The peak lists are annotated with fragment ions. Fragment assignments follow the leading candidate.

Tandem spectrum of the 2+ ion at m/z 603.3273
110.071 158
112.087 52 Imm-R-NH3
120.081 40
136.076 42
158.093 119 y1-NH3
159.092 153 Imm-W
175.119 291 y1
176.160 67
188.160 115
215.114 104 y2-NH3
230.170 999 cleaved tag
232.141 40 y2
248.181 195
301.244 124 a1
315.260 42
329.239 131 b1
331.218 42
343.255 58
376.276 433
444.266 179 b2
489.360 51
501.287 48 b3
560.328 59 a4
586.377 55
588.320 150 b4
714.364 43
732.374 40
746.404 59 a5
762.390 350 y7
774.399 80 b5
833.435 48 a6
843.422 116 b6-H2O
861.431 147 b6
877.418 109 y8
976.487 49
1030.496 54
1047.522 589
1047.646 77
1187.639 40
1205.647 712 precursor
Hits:
  (+229.16)-VDGSWSIGR (high)
Mods: a TMT 6/10/11-plex tag on the N-terminus | Calculated mass: 1204.6403 Da | Precursor error: -0.2 ppm | Cleavages seen: 8 of 8 | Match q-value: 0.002 | Neutral mass: 1204.640 Da | Termini: one end was not made by the enzyme

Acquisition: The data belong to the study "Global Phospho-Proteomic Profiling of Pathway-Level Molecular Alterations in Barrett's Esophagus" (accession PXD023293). The specimen is from Homo sapiens. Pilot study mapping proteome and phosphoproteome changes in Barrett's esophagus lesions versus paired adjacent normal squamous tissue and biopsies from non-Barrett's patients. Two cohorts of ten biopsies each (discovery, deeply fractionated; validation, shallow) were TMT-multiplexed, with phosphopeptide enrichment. The proteins underwent trypsin digestion. Note that the instrument was Q Exactive HF-X. The peak lists were processed by MaxQuant, which moves fragments of known charge to their 1+ m/z.